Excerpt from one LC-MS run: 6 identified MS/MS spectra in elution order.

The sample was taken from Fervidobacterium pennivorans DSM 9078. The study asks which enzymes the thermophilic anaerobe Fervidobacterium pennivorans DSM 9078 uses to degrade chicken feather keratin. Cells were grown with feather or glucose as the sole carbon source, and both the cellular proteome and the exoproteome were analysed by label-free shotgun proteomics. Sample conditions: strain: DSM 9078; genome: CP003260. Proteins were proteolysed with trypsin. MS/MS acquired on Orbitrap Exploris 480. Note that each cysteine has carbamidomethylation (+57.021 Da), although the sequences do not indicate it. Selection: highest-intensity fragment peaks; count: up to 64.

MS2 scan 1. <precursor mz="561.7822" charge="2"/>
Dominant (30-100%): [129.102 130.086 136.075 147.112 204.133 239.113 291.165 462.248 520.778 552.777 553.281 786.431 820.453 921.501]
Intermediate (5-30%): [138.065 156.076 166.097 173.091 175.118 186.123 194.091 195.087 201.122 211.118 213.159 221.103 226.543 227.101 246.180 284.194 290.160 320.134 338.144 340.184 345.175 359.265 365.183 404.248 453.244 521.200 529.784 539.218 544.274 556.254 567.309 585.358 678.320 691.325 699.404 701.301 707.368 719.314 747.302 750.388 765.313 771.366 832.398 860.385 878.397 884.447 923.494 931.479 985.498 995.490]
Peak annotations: 129.10 [y1-H2O]; 130.09 [y1-NH3]; 136.08 [Imm-Y]; 147.11 [y1]; 186.12 [y2-H2O]; 201.12 [internal-LS]; 204.13 [y2]; 211.12 [a2]; 221.10 [b2-H2O]; 239.11 [b2]; 291.17 [y3]; 404.25 [y4]; 529.78 [parent-CH4SO++]; 552.78 [parent-H2O++]; 553.28 [parent-H2O++ iso1]; 556.25 [b5]; 567.31 [y5]; 691.33 [a6]; 701.30 [b6-H2O]; 707.37 [y7-CH4SO]; 719.31 [b6]; 771.37 [y7]; 820.45 [y8-CH4SO]; 832.40 [b7]; 884.45 [y8]; 921.50 [y9-CH4SO]; 985.50 [y9]
Top candidate: HTIGM(+15.99)YLSGK [confident, 99%]
Precursor error: -3.6 ppm | Cleavages seen: 8 of 9 | From protein: DUF1015 domain-containing protein (Ferpe_0324, H9UAC2) | Protein positions: 292-301 | Species: Fervidobacterium pennivorans

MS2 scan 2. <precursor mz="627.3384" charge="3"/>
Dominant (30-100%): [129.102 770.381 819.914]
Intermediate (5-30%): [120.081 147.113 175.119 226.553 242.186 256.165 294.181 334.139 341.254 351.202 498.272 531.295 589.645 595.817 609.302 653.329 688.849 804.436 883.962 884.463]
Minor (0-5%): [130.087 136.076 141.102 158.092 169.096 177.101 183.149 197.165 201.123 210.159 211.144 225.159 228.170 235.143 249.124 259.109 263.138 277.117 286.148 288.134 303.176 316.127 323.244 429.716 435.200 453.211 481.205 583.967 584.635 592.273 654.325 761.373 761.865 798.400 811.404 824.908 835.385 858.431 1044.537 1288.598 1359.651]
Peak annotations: 136.08 [Imm-Y]; 158.09 [y1-NH3]; 175.12 [y1]; 225.16 [b2-NH3]; 228.17 [internal-KV]; 235.14 [internal-VY-CO]; 242.19 [b2]; 263.14 [internal-VY]; 286.15 [y3-NH3]; 303.18 [y3]; 323.24 [b3-H2O]; 341.25 [b3]; 531.30 [y9++]; 589.65 [y15+++]; 595.82 [y10++]; 653.33 [y11++]; 688.85 [y12++]; 761.37 [y13-H2O++]; 761.87 [y13-NH3++]; 770.38 [y13++]; 804.44 [y7]; 811.40 [y14-NH3++]; 819.91 [y14++]; 883.96 [y15++]; 884.46 [y15++ iso1]; 1359.65 [y12-NH3]
Top candidate: IKVYADETRPYLQGAR [confident, 99%]
Precursor error: -1.0 ppm | Cleavages seen: 10 of 15 | From protein: Methylthioribose-1-phosphate isomerase (mtnA, H9U9M0) | Protein positions: 193-208 | Species: Fervidobacterium pennivorans

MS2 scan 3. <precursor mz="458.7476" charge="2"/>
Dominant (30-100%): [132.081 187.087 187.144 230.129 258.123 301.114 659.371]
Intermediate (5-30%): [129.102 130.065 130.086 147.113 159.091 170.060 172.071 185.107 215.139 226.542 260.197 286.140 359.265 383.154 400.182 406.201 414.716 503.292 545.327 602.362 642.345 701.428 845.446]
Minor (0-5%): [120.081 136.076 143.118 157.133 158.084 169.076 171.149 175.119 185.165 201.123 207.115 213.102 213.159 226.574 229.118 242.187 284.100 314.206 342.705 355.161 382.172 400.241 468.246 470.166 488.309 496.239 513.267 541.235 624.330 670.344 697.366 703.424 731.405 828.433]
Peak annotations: 129.10 [y1-H2O]; 130.09 [y1-NH3]; 147.11 [y1]; 159.09 [Imm-W]; 172.07 [internal-NG]; 185.17 [internal-VL-CO]; 201.12 [internal-EV-CO]; 213.16 [internal-VL]; 229.12 [internal-EV]; 230.13 [a2]; 242.19 [y2-H2O]; 258.12 [b2]; 260.20 [y2]; 286.14 [internal-GEV]; 301.11 [internal-NGE]; 359.27 [y3]; 400.18 [internal-NGEV]; 414.72 [y7-NH3++]; 488.31 [y4]; 545.33 [y5]; 642.35 [y6-NH3]; 659.37 [y6]; 845.45 [y7]
Top candidate: AWNGEVLK [confident, 99%]
Precursor error: -0.8 ppm | Cleavages seen: 7 of 7 | From protein: ABC-type dipeptide transport system, periplasmic component (Ferpe_0761, H9UBI5) | Protein positions: 430-437 | Species: Fervidobacterium pennivorans
Probably mixed in: TLVVSQIR (2+, m/z 458.28): 175.12 [y1]; 215.14 [b2]; 314.21 [b3]; 503.29 [y4]; 602.36 [y5]; 701.43 [y6]

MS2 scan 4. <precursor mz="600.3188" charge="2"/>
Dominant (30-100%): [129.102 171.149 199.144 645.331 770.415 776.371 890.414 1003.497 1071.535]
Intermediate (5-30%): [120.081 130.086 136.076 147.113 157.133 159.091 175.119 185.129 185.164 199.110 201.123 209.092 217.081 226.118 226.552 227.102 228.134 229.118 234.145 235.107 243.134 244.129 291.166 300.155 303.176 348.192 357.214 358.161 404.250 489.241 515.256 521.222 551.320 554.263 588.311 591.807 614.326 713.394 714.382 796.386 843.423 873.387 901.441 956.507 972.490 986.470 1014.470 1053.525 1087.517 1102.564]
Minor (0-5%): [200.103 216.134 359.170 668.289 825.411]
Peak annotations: 120.08 [Imm-F]; 129.10 [y1-H2O]; 130.09 [y1-NH3]; 136.08 [Imm-Y]; 147.11 [y1]; 216.13 [a2]; 226.12 [b2-H2O]; 227.10 [b2-NH3]; 234.15 [y2]; 244.13 [b2]; 291.17 [y3]; 357.21 [b3]; 358.16 [internal-DIE]; 404.25 [y4]; 521.22 [internal-DIEY]; 551.32 [y5]; 591.81 [parent-NH3++]; 714.38 [y6]; 796.39 [b6]; 825.41 [y7-H2O]; 843.42 [y7]; 956.51 [y8]; 1053.53 [b9]; 1071.54 [y9]
Top candidate: KDIEYFLGSK [confident, 99%]
Precursor error: -0.3 ppm | Cleavages seen: 9 of 9 | From protein: GTPase Era (era, H9UA40) | Protein positions: 258-267 | Species: Fervidobacterium pennivorans

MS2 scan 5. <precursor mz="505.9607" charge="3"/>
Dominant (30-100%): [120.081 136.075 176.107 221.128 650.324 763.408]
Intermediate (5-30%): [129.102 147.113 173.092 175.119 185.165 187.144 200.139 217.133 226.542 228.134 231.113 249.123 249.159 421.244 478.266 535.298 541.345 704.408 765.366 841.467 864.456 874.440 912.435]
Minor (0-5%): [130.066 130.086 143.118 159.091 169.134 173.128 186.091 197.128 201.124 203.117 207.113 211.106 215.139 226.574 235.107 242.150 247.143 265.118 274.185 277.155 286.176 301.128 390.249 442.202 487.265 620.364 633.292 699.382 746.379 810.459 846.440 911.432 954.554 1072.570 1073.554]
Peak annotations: 136.08 [Imm-Y]; 175.12 [y1]; 249.16 [a2]; 277.16 [b2]; 541.35 [y5]; 620.36 [y11++]; 704.41 [y6]; 841.47 [y7]; 954.55 [y8]
Top candidate: IYTALIHYPVLGR [confident, 99%]
Precursor error: -0.4 ppm | Cleavages seen: 6 of 12 | From protein: tRNA (guanine-N(1)-)-methyltransferase C-terminal domain-containing protein (Ferpe_0926, H9UBZ4) | Protein positions: 5-17 | Species: Fervidobacterium pennivorans
Probably mixed in: FTLDNFVR (2+, m/z 506.27): 249.12 [b2]; 274.19 [y2]; 535.30 [y4]; 650.32 [y5]; 763.41 [y6]; 864.46 [y7]

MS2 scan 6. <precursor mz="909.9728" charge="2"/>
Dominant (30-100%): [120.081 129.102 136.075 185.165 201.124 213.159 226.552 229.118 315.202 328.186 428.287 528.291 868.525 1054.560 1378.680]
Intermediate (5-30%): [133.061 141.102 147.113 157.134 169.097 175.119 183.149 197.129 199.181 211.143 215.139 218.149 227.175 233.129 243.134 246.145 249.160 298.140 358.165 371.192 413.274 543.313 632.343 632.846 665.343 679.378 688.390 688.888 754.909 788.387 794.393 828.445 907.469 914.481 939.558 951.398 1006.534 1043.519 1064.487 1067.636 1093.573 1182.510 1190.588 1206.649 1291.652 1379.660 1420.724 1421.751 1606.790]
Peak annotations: 120.08 [Imm-F]; 129.10 [y1-H2O]; 147.11 [y1]; 185.17 [a2]; 201.12 [y2-NH3]; 213.16 [b2]; 218.15 [y2]; 315.20 [y3]; 328.19 [b3]; 428.29 [y4]; 543.31 [y5]; 914.48 [y8]; 1043.52 [y9]; 1190.59 [y10]; 1291.65 [y11]; 1378.68 [y12]; 1606.79 [y14]
Top candidate: VIDISTFEEEIDIPAK [confident, 99%]
Precursor error: +0.7 ppm | Cleavages seen: 12 of 15 | From protein: Outer membrane protein/protective antigen OMA87 (Ferpe_1009, H9UC75) | Protein positions: 258-273 | Species: Fervidobacterium pennivorans